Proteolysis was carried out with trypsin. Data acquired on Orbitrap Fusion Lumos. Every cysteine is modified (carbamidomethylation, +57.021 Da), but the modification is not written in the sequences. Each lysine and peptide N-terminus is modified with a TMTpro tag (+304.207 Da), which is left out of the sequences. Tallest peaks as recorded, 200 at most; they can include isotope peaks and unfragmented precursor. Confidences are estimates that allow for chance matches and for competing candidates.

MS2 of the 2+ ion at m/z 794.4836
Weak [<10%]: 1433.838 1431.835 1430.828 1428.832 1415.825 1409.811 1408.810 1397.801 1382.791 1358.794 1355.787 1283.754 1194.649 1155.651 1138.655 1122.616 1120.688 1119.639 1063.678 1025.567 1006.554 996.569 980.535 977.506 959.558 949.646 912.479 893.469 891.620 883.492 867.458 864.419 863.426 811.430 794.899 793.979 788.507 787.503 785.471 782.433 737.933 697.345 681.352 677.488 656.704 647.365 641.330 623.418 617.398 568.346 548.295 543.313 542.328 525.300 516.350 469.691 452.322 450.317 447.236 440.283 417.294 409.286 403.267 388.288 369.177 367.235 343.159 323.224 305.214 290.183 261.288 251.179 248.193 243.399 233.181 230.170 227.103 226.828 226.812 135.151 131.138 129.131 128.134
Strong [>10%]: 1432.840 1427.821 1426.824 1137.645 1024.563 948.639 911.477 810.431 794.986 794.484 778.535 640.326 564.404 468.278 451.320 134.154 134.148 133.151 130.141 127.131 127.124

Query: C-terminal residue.
Lysine, K.

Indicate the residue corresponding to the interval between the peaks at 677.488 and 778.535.
Gap: 101.047 | Match: threonine (T) | Residue mass: 101.048

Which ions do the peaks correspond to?
y1 451.320, y2 564.404, y3 677.488, y4 778.535, y5 891.620, y6 948.639, y8 1120.688, b1 468.278, b2 525.300, b3 640.326, b4 697.345, b5 810.431, b6 911.477, b7 1024.563, b8 1137.645, b6-H2O 893.469, b7-H2O 1006.554, b8-H2O 1119.639, a1 440.283, a5 782.433, a7 996.569, precursor-H2O 2+ 785.471, precursor 2+ 794.484, internal GDGI 343.159, intact tag 305.214, reporter 127.124, reporter 127.131, reporter 128.134, reporter 129.131, reporter 130.141, reporter 131.138, reporter 133.151, reporter 134.148, reporter 134.154, reporter 135.151, y1 isotope 452.322, b3 isotope 641.330, precursor 2+ isotope 794.986, b5 isotope 811.430, b6 isotope 912.479, y6 isotope 949.646, b7 isotope 1025.567, b8 isotope 1138.655

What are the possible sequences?
1) YGDGITLIK: 0.99

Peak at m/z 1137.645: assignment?
Ion: b8. m/z: 1137.645. Corresponds to the first 8 residues (YGDGITLI), charge 1+.

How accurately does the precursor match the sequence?
The calculated value is m/z 794.4837, and the resulting error is -0.2 ppm.